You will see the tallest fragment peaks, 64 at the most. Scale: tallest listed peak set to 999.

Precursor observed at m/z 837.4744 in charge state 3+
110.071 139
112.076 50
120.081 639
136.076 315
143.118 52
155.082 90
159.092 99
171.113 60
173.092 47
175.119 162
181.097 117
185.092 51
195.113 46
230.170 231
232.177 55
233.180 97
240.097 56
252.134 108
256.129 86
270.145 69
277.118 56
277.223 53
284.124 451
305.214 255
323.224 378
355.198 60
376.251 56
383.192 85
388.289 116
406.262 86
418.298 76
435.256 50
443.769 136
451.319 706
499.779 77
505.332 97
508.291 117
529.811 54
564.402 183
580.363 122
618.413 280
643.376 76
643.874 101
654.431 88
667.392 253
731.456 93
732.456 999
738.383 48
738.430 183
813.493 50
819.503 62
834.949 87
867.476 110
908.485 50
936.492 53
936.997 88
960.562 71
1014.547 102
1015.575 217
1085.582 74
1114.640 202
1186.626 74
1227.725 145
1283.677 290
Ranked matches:
- (+304.21)-TVLNPGEVLPTAFEASEK(+304.21) | 0.90
Modifications: a TMTpro tag on the N-terminus and a TMTpro tag on K18 | Chemical formula: C101[13C]14H186N22[15N]4O35 | Theoretical neutral mass: 2509.3925 Da | Intensity explained: 60% | Cleavages seen: 15 of 17 | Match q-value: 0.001 | Protein's organism: Homo sapiens | Termini: one end was not made by the enzyme | Order not shown by the fragments: P5-E7
Peaks accounted for:
110.071 139 ?
112.076 50 ?
120.081 639 Imm-F
136.076 315 ?
143.118 52 ?
155.082 90 internal PG
159.092 99 ?
171.113 60 ?
173.092 47 internal TA
175.119 162 ?
181.097 117 ?
185.092 51 ?
195.113 46 ?
230.170 231 ?
232.177 55 ?
233.180 97 ?
240.097 56 ?
252.134 108 internal PTA-H2O
256.129 86 ?
270.145 69 internal PTA
277.118 56 internal FE
277.223 53 ?
284.124 451 internal PGE
305.214 255 tag ion
323.224 378 ?
355.198 60 ?
376.251 56 ?
383.192 85 internal PGEV
388.289 116 ?
406.262 86 b1
418.298 76 ?
435.256 50 ?
443.769 136 ?
451.319 706 y1
499.779 77 ?
505.332 97 b2
508.291 117 ?
529.811 54 ?
564.402 183 ?
580.363 122 y2
618.413 280 b3
643.376 76 ?
643.874 101 ?
654.431 88 ?
667.392 253 y3
731.456 93 ?
732.456 999 b4
738.383 48 ?
738.430 183 y4
813.493 50 ?
819.503 62 ?
834.949 87 ?
867.476 110 y5
908.485 50 ?
936.492 53 ?
936.997 88 ?
960.562 71 ?
1014.547 102 y6
1015.575 217 b7
1085.582 74 y7
1114.640 202 b8
1186.626 74 y8
1227.725 145 b9
1283.677 290 y9

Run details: Sample from Homo sapiens. The digesting enzyme was trypsin. Mass spectrometer: Orbitrap Exploris 480. Fragmentation method: HCD.